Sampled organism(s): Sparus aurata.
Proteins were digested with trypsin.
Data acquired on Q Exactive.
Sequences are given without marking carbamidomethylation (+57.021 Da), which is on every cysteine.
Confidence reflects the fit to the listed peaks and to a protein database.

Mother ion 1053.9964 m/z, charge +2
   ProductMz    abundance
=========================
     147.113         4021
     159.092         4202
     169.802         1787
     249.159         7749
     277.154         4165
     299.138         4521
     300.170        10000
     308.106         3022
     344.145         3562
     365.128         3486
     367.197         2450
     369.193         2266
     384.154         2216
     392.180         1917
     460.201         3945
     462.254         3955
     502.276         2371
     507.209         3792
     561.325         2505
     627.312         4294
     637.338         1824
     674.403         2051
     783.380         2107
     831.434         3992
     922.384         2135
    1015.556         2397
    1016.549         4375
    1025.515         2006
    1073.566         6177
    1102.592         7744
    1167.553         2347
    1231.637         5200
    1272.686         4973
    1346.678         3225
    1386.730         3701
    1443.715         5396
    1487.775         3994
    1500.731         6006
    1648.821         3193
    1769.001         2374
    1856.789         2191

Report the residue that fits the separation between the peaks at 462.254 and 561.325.
The residue matching the gap of 99.071 is valine (V), residue mass 99.068.

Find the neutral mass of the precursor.
2105.978 Da, which is the difference m/z − 1.00728 multiplied by 2.

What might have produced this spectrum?
  IWCFGPDGTGPNMLVDVTK	fairly high, 90%

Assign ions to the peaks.
147.113 [y1] | 159.092 [imm. W] | 300.170 [b2] | 365.128 [int(CFG)] | 460.201 [b3] | 462.254 [y4] | 561.325 [y5] | 674.403 [y6] | 1016.549 [y9] | 1073.566 [y10] | 1231.637 [y12] | 1443.715 [y14] | 1500.731 [y15]